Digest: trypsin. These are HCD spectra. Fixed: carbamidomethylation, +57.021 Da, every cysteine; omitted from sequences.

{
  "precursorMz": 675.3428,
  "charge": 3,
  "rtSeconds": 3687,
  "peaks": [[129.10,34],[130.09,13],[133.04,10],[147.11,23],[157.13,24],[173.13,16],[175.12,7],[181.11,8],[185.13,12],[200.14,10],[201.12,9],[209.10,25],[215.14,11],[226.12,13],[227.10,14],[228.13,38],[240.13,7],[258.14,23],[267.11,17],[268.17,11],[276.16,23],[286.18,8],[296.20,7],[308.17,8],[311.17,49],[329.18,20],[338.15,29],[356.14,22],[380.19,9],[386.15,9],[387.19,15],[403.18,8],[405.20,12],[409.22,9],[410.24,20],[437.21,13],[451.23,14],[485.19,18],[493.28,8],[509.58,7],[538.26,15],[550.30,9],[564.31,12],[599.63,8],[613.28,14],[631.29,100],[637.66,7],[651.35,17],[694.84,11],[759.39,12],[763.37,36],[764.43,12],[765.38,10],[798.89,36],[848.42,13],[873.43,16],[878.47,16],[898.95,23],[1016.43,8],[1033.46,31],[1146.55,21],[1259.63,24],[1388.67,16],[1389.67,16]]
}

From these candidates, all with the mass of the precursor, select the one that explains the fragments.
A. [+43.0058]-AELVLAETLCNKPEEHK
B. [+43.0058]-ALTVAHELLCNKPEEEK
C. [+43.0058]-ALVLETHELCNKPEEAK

B. Counting the matched b and y ions gives 1 for A, 18 for B and 3 for C.

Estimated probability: 99%
Explained peaks: y1 147.11; y2 276.16; y3 405.20; y5 631.29; y6 759.39; y7 873.43; y8 1033.46; y9 1146.55; y10 1259.63; y11 1388.67; y11++ 694.84; y12++ 763.37; y13++ 798.89; y14++ 848.42; y15++ 898.95; y15+++ 599.63; b2 228.13; b3 329.18; b8 878.47; y1-H2O 129.10; y1-NH3 130.09; y2-H2O 258.14; y3-H2O 387.19; y5-H2O 613.28; y8-NH3 1016.43; b3-H2O 311.17; b4-H2O 410.24; a2 200.14; internal TV-CO 173.13; internal AH-CO 181.11; internal TV 201.12; internal AH 209.10; internal LT 215.14; internal PE 227.10; internal HE 267.11; internal VAH 308.17; internal AHE 338.15; internal PEE 356.14; internal HEL 380.19; internal CNK 403.18; internal TVAH 409.22; internal VAHE 437.21; internal AHEL 451.23; internal PEEE 485.19; internal HELL 493.28; immonium C(cam) 133.04; y11 isotope 1389.67